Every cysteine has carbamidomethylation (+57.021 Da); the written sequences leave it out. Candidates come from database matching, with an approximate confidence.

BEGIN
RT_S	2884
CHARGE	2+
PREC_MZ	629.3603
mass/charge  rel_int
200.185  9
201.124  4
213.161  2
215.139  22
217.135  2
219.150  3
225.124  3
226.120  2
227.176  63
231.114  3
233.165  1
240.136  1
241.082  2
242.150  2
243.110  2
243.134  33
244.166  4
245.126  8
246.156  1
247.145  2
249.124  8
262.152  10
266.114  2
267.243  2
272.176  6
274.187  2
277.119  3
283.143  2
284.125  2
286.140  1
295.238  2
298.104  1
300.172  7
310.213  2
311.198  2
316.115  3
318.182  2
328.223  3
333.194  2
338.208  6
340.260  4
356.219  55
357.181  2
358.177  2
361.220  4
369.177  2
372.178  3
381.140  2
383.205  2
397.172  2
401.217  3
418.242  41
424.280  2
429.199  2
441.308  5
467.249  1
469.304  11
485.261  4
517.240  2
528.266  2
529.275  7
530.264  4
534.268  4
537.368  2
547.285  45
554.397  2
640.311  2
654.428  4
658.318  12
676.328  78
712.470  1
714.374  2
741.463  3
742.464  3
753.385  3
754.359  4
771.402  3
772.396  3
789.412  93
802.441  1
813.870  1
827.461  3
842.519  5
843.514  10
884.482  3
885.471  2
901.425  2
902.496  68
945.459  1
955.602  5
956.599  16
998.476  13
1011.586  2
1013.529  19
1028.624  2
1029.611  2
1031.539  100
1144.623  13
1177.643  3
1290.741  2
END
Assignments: y2 262.15 | y3 361.22 | y4 418.24 | y5 547.29 | y6 676.33 | y7 789.41 | y8 902.50 | y9 1031.54 | y10 1144.62 | b2 227.18 | b3 356.22 | b4 469.30 | y2-NH3 245.13 | y4-NH3 401.22 | y5-H2O 529.28 | y6-H2O 658.32 | y7-H2O 771.40 | y8-H2O 884.48 | y8-NH3 885.47 | y9-H2O 1013.53 | b3-H2O 338.21 | a3 328.22 | a4 441.31 | internal LE-CO 215.14 | internal LE-H2O 225.12 | internal LE 243.13 | internal EGV 286.14 | internal EEG-H2O 298.10 | internal EEG 316.12 | internal LEE 372.18 | internal LEEG 429.20 | internal ELLE 485.26
What it could be:
* LLELLEEGVSR: 0.99
Modifications: none
Formula: C55H96N14O19
Theoretical neutral mass: 1256.6976 Da
Precursor mass error: +6.7 ppm
Intensity explained: 78%
Bonds covered: 9 of 10
Protein: Gastric triacylglycerol lipase-like (LOC113512065, A0ABM3ME14)
Protein positions: 487-497
Protein's organism: Galleria mellonella
Precursor neutral mass: 1256.706 Da
Order not fixed by the main ion series: S10-R11

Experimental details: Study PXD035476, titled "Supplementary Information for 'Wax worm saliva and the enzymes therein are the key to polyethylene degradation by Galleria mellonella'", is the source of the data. The sample under study is from Galleria mellonella. Experimental condition: material: saliva; time: larva; medium: beeswax. Protease for the digest: trypsin. Instrument | Q Exactive HF.